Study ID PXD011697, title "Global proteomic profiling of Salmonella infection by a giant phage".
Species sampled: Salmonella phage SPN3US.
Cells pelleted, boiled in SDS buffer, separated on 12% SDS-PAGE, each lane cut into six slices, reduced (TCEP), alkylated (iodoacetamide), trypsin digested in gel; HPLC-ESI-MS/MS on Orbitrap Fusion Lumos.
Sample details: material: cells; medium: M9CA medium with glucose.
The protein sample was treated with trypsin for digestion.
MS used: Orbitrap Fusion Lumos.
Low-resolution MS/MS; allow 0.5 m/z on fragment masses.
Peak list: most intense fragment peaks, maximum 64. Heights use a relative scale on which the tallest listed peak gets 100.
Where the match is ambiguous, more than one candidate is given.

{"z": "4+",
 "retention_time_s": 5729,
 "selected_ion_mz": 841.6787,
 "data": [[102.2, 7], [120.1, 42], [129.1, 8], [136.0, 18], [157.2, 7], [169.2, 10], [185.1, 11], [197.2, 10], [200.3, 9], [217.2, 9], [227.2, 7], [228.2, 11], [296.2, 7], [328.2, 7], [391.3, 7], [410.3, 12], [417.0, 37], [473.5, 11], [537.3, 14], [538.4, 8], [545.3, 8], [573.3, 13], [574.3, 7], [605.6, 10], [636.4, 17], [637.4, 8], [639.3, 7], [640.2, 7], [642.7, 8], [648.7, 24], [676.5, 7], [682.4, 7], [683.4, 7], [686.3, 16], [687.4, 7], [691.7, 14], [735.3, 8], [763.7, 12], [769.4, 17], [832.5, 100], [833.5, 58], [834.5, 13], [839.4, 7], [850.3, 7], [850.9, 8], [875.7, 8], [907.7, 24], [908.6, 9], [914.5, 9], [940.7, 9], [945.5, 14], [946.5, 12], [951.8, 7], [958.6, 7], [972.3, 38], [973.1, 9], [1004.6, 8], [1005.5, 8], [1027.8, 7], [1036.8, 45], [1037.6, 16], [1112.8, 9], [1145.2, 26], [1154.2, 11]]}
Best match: unknown
Measured neutral mass: 3362.686 Da